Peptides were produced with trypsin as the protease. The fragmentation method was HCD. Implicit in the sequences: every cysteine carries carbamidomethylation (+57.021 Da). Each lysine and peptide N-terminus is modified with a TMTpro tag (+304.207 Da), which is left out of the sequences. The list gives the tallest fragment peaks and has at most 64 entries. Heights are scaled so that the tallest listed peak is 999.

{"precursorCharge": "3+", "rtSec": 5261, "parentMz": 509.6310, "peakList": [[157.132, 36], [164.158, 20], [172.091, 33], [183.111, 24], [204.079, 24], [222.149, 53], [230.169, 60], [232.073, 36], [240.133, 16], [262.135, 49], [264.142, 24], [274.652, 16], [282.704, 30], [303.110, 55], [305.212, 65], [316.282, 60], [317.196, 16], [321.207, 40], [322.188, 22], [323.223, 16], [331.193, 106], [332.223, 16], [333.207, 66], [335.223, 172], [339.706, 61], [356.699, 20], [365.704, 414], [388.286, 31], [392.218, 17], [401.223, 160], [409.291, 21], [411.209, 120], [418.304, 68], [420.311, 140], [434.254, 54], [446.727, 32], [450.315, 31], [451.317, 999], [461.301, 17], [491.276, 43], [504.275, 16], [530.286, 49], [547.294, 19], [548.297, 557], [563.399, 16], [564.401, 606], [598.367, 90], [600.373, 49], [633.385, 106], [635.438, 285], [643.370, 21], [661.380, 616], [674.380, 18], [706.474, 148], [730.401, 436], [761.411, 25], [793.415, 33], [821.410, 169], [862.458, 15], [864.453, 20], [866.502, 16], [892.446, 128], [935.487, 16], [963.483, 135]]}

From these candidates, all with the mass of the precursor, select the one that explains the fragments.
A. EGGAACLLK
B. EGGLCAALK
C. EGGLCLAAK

Final answer: B, EGGLCAALK.

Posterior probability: 99%
Ions assigned:
451.317,y1
564.401,y2
282.704,y2^2
635.438,y3
706.474,y4
866.502,y5
434.254,b1
491.276,b2
548.297,b3
661.380,b4
821.410,b5
892.446,b6
963.483,b7
530.286,b3-18
643.370,b4-18
633.385,a4
793.415,a5
864.453,a6
935.487,a7
204.079,internal-CA-28
232.073,internal-CA
303.110,internal-CAA
305.212,whole tag